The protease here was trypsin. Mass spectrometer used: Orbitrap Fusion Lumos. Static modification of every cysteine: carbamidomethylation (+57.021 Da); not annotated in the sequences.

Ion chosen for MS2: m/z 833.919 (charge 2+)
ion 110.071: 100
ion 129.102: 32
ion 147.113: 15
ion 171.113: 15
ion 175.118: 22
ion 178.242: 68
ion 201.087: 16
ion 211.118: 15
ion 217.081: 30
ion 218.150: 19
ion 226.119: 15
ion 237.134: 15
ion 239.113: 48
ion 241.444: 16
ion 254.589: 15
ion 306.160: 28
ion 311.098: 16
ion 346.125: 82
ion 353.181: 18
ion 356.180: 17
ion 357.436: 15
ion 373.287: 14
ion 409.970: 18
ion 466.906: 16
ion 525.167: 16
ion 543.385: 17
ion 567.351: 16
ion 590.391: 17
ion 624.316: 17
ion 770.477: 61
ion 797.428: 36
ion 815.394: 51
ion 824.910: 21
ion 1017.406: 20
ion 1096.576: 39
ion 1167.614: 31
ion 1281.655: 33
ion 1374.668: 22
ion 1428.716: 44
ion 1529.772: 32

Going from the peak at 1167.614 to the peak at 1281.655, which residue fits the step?
Gap: 114.041 | Match: asparagine (N) | Residue mass: 114.043

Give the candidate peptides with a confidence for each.
HTFNAGIEGVHESLR, probability 0.99

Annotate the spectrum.
Imm-H 110.071; y1 175.118; a2 211.118; b2 239.113; y5-NH3 624.316; y7 797.428; precursor-H2O++ 824.910; y10 1096.576; y11 1167.614; y12 1281.655; y13 1428.716; y14 1529.772

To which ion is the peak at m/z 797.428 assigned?
m/z 797.428 is identified as y7, representing the last 7 residues (GVHESLR), charge 1+.

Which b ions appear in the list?
b2.

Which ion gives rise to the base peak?
Ion Imm-H is the peak at m/z 110.071: the immonium ion of histidine.

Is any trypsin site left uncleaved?
Missed sites: 0.